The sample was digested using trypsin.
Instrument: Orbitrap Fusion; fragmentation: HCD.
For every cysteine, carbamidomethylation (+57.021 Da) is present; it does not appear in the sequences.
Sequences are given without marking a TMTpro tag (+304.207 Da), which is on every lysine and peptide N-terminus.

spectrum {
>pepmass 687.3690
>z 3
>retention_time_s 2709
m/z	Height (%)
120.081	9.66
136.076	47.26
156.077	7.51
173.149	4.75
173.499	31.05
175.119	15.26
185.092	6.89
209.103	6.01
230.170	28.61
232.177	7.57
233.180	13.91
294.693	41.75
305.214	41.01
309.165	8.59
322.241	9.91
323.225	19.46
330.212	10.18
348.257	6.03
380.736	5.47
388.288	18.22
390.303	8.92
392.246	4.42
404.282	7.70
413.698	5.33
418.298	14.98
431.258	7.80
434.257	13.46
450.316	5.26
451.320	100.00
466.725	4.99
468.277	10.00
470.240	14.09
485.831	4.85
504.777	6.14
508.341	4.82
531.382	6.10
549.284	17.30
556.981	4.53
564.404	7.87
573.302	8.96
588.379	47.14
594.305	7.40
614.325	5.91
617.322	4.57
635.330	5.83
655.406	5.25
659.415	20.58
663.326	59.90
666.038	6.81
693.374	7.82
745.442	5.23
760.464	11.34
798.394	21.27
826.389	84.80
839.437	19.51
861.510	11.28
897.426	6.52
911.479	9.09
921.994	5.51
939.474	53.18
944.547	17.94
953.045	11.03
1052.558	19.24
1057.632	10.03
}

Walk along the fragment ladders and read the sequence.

In neutral form, the 3+ precursor at m/z 687.3690 has a mass of 2059.085 Da.

y series read C-terminus first; origin at water plus a proton (19.018):
y1 451.320: +432.302 = K(+304.21)
y2 588.379: +137.059 = H
y3 659.415: +71.036 = A
y4 760.464: +101.049 = T
y5 861.510: +101.046 = T
Between the last y ion and the whole peptide (MH+): 1198.58 = an open gap

b series, reading in from the N-terminus, initial value a proton (1.007):
b1 434.257: +433.250 = E with the terminal +304.21
b2 549.284: +115.027 = D
b3 663.326: +114.042 = N
b4 826.389: +163.063 = Y
b5 939.474: +113.085 = L/I
b6 1052.558: +113.084 = L/I

The complement of y 861.510 lies 147.03 from b 1052.558: M(+15.99)

EDNYIIM(+15.99)TTAHK is the matched peptide, and its calculated mass is 2059.091 Da. The ladders do not distinguish L from I.

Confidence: almost certain
Explained peaks:
y(1)	451.320
y(2)	588.379
y(2)++	294.693
y(3)	659.415
y(3)++	330.212
y(4)	760.464
y(4)++	380.736
y(5)	861.510
y(5)++	431.258
y(6)++	504.777
b(1)	434.257
b(2)	549.284
b(3)	663.326
b(4)	826.389
b(5)	939.474
b(6)	1052.558
y(6)-CH4SO	944.547
y(7)-CH4SO	1057.632
a(3)	635.330
a(4)	798.394
a(5)	911.479
p-CH4SO+++	666.038
int(AH)	209.103
imm(Y)	136.076
intact tag	305.214